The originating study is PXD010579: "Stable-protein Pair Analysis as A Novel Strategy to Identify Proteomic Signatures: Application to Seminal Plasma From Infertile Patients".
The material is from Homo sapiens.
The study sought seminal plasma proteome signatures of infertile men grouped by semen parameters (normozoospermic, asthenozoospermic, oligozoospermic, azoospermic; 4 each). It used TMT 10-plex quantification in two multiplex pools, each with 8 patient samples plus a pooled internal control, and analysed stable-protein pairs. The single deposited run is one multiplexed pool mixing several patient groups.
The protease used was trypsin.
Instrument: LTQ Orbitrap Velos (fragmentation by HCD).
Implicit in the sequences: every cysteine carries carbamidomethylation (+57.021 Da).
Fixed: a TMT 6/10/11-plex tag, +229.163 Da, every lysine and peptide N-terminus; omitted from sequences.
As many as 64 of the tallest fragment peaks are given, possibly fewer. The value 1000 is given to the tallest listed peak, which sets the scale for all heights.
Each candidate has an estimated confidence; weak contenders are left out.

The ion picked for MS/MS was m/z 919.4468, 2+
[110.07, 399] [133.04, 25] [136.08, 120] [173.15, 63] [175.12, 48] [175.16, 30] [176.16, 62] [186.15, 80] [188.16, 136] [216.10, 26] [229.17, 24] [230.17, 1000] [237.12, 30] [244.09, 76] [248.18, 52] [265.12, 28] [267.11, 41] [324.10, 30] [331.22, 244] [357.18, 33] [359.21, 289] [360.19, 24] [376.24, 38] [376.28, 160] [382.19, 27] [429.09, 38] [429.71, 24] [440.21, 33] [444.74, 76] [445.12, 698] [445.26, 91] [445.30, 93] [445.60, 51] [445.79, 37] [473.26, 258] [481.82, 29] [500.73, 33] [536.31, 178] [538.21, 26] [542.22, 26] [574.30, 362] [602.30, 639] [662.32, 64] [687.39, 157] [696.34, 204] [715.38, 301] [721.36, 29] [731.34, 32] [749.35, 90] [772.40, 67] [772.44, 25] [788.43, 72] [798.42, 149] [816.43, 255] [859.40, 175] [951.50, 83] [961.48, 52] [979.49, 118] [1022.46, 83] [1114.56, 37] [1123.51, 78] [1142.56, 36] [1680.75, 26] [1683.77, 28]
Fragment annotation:
| m/z | ion |
|---|---|
| 376.28 | y(1) |
| 536.31 | y(2) |
| 696.34 | y(3) |
| 859.40 | y(4) |
| 1022.46 | y(5) |
| 1123.51 | y(6) |
| 359.21 | b(1) |
| 473.26 | b(2) |
| 602.30 | b(3) |
| 715.38 | b(4) |
| 816.43 | b(5) |
| 979.49 | b(6) |
| 1142.56 | b(7) |
| 731.34 | y(9)-H2O^2+ |
| 798.42 | b(5)-H2O |
| 961.48 | b(6)-H2O |
| 331.22 | a(1) |
| 445.26 | a(2) |
| 574.30 | a(3) |
| 687.39 | a(4) |
| 788.43 | a(5) |
| 951.50 | a(6) |
| 1114.56 | a(7) |
| 216.10 | NE-CO internal |
| 237.12 | TY-CO internal |
| 244.09 | NE internal |
| 265.12 | TY internal |
| 324.10 | YC internal |
| 357.18 | NEL internal |
| 133.04 | imm. C(cam) |
| 136.08 | imm. Y |
| 230.17 | whole tag |
Call: ENELTYYCCK, probability 99%
Modifications: only the fixed ones
Error: -0.1 ppm
Protein match: CD59 glycoprotein (CD59, P13987)
Organism: Homo sapiens
Observed mass: 1836.879 Da